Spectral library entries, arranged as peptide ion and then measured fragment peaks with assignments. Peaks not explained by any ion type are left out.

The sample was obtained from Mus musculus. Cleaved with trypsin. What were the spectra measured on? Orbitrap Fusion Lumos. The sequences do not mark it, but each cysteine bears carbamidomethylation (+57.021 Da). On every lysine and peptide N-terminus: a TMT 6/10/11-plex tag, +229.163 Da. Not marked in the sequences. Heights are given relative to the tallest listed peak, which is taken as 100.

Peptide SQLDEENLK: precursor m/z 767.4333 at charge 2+
m/z 230.171 (100) (intact tag)
m/z 289.208 (9) (a1)
m/z 317.203 (16) (b1)
m/z 376.277 (38) (y1)
m/z 417.267 (8) (a2)
m/z 445.262 (16) (b2)
m/z 489.361 (9) (y2)
m/z 558.347 (6) (b3)
m/z 603.404 (9) (y3)
m/z 673.373 (30) (b4)
m/z 802.416 (9) (b5)
m/z 861.489 (8) (y5)
m/z 931.459 (14) (b6)
m/z 976.515 (7) (y6)
m/z 1045.502 (16) (b7)
Certainty: very strong, 99%